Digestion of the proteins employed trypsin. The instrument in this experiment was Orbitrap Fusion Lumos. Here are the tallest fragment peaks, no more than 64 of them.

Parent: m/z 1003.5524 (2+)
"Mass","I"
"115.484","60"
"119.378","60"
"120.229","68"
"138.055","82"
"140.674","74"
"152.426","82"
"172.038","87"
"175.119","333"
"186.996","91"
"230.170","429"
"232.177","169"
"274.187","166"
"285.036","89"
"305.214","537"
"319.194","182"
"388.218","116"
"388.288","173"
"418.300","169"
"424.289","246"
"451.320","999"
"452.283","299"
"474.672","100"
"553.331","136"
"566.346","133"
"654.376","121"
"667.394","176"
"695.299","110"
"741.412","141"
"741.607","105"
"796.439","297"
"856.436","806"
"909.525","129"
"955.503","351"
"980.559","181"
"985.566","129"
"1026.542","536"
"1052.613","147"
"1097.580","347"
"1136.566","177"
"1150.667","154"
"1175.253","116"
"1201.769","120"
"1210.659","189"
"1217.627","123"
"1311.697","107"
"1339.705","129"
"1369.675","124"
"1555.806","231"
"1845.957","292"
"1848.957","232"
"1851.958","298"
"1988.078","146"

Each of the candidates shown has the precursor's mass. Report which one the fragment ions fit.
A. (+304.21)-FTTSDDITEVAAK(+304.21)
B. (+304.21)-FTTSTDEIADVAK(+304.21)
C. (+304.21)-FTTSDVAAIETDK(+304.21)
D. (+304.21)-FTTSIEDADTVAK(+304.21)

Best fit: C

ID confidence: near certain
Interpreted peaks:
mz,ion
305.21,cleaved tag
424.29,a1
451.32,y1
452.28,b1
553.33,b2
566.35,y2
654.38,b3
667.39,y3
741.41,b4
796.44,y4
856.44,b5
909.53,y5
955.50,b6
980.56,y6
1026.54,b7
1097.58,b8
1150.67,y8
1210.66,b9
1339.71,b10